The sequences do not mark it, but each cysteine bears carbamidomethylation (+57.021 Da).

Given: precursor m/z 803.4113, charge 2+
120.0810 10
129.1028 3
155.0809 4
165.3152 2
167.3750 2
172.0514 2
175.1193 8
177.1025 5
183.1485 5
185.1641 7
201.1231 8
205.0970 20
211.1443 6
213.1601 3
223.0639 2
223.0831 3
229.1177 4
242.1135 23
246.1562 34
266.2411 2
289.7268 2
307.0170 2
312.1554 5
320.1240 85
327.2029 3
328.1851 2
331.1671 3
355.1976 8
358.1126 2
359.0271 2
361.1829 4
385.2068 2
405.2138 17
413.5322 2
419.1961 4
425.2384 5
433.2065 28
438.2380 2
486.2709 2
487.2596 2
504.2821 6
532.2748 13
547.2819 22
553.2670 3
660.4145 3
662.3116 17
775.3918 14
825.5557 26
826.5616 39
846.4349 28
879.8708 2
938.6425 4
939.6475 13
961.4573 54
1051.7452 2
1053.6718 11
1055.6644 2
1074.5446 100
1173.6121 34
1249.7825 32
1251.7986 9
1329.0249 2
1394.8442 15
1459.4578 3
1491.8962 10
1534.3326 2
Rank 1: GFDLVIDALDSVDAR (confidence 0.99)
Mods: none
Chemical formula: C70H112N18O25
Error: +2.1 ppm
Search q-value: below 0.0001
Organism: Nitrososphaera viennensis
Neutral mass: 1604.808 Da
Residues whose order the peaks leave open: G1-F2, S11-V12
Peak identities:
175.1193	y1+
246.1562	y2+
361.1829	y3+
547.2819	y5+
662.3116	y6+
775.3918	y7+
846.4349	y8+
961.4573	y9+
1074.5446	y10+
1173.6121	y11+
205.0970	b2+
320.1240	b3+
433.2065	b4+
532.2748	b5+
177.1025	a2+
405.2138	a4+
504.2821	a5+
185.1641	int. LV-CO
201.1231	int. DL-CO
213.1601	int. LV
229.1177	int. DL
328.1851	int. DLV
120.0810	F immonium

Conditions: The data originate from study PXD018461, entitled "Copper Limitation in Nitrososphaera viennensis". The sample comes from Nitrososphaera viennensis EN76. Recorded for this sample: strain: EN76; material: cells; treatment: copper limitation (TETA chelator); time: 13 days; extract: TRIzol protein extract. Proteolysis was carried out with trypsin. Note that the instrument was Q Exactive Plus. Note that fragments of known charge are reported as if singly charged.